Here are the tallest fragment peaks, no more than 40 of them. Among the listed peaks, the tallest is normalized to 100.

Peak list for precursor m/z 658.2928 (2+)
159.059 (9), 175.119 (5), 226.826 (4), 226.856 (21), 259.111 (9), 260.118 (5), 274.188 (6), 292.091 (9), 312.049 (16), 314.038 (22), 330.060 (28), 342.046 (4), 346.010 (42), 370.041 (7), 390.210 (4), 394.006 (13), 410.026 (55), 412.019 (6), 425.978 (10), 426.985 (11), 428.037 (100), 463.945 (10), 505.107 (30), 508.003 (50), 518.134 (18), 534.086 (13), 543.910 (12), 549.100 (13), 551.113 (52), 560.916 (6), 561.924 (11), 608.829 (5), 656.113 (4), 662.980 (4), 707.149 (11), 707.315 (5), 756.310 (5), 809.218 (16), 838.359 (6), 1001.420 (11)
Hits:
- NSIYMMADSGAR - 80%
- none of these - 20%
Precursor neutral mass: 1314.571 Da
Fragment annotation:
  1001.420 y9
  838.359 y8
  707.315 y7
  175.119 y1
  390.210 y4

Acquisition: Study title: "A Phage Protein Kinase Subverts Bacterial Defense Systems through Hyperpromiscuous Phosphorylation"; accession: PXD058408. Derived from Escherichia coli. Sample conditions: material: cells. Digestion enzyme: trypsin. Acquired with HCD fragmentation.